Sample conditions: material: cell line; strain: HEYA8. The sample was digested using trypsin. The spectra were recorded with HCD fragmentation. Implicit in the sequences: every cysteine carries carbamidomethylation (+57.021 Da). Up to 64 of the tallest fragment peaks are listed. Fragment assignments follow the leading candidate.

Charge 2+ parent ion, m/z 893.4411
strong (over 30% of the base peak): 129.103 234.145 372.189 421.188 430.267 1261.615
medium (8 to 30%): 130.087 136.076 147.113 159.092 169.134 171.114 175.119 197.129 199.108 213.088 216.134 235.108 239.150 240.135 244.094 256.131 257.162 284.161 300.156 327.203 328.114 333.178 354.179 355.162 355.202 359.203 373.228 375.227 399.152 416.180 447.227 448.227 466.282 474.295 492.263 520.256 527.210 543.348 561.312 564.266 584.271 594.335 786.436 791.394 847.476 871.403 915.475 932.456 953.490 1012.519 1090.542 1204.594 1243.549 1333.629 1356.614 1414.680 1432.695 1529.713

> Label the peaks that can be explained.
m/z 129.103: y1-H2O
m/z 130.087: y1-NH3
m/z 147.113: y1
m/z 159.092: imm(W)
m/z 216.134: y2-H2O
m/z 234.145: y2
m/z 239.150: b2-H2O
m/z 240.135: b2-NH3
m/z 257.162: b2
m/z 284.161: internal-PVS
m/z 328.114: internal-DPD
m/z 354.179: b3-H2O
m/z 355.162: b3-NH3
m/z 372.189: b3
m/z 430.267: y4
m/z 543.348: y5
m/z 584.271: b5
m/z 786.436: y7
m/z 871.403: b7
m/z 915.475: y8
m/z 1356.614: b11
m/z 1414.680: y12
m/z 1529.713: y13

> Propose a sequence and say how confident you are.
KQDPDTWENELPVSK (very strong)

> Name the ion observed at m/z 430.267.
The ion y4 gives the peak at m/z 430.267; it corresponds to the last 4 residues (PVSK), charge 1+.

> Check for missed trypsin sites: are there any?
Uncut after K1; total 1.

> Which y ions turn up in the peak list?
y1, y2, y4, y5, y7, y8, y12 and y13.